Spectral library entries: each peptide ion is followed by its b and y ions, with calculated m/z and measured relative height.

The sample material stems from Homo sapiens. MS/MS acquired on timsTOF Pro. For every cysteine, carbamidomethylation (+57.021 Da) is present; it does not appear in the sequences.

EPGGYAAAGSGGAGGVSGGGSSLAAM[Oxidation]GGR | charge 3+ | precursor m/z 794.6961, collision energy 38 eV
'436.197' '4340' <y4>
'504.209' '4056' <b5>
'507.234' '10000' <y5>
'562.262' '7641' <y13 2+>
'575.246' '5093' <b6>
'578.271' '2075' <y6>
'646.283' '6697' <b7>
'691.356' '7359' <y7>
'717.320' '4809' <b8>
'778.388' '5000' <y8>
'865.420' '4056' <y9>
'918.395' '5377' <b11>
'922.441' '2075' <y10>
'975.417' '3017' <b12>
'979.463' '4056' <y11>
'1036.484' '4809' <y12>
'1046.454' '8770' <b13>
'1123.516' '6416' <y13>
'1259.565' '5753' <b16>

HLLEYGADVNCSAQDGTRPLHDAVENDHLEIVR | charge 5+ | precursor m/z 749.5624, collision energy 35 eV
'392.703' '7632' <b7 2+>
'493.277' '4814' <b4>
'498.267' '6294' <y8 2+>
'516.314' '4370' <y4>
'612.323' '10000' <y10 2+>
'647.841' '7998' <y11 2+>
'656.340' '3186' <b5>
'713.362' '5186' <b6>
'899.426' '3408' <b8>
'998.494' '4963' <b9>
'1036.038' '3110' <y18 2+>

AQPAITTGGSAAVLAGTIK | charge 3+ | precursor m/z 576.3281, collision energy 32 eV
'260.197' '5391' <y2>
'361.245' '4963' <y3>
'368.193' '6382' <b4>
'418.266' '6807' <y4>
'481.277' '3545' <b5>
'489.303' '6523' <y5>
'602.387' '10000' <y6>
'701.456' '7871' <y7>
'740.394' '3831' <b8>
'764.441' '8936' <y17 2+>
'772.493' '4326' <y8>
'797.415' '4963' <b9>
'843.530' '4397' <y9>
'955.484' '2908' <b11>
'987.583' '1560' <y11>
'1145.652' '4185' <y13>
'1246.700' '2908' <y14>